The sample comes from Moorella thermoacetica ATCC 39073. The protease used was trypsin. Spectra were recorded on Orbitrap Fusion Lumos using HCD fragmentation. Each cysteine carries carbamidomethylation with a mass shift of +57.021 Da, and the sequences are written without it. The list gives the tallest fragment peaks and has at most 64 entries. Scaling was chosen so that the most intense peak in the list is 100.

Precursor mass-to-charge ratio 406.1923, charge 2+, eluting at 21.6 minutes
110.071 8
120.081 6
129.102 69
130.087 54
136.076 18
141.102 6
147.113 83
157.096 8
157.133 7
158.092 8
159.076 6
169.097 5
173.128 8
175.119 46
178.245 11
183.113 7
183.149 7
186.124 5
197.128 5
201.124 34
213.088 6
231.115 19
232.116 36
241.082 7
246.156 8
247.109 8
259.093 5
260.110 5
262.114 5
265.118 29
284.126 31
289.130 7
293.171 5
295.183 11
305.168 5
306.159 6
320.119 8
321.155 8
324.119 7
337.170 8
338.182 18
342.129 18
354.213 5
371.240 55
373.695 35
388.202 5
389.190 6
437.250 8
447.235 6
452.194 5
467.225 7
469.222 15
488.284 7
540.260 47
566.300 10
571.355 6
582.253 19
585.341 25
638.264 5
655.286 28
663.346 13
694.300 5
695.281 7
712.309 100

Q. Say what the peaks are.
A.
ion	m/z
y(1) +R	175.119
y(2) +M	306.159
y(3) +Y	469.222
y(4) +A	540.260
y(5) +N[+0.9840]	655.286
y(6) +G	712.309
b(2) +VG	157.096
y(1)-NH3	158.092
y(2)-NH3	289.130
y(3)-NH3	452.194
y(5)-NH3	638.264
y(6)-NH3	695.281
a(2)	129.102
immonium Y	136.076

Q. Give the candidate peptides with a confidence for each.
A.
  VGN[+0.9840]AYMR [0.99]

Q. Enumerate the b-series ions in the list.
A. b2.

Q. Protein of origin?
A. Ornithine carbamoyltransferase (Moth_1996, Q2RGZ7), residues 114 to 120.

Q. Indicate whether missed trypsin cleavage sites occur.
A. None.

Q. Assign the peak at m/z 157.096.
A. For m/z 157.096, the assignment is b(2): the first 2 residues (VG), charge 1+.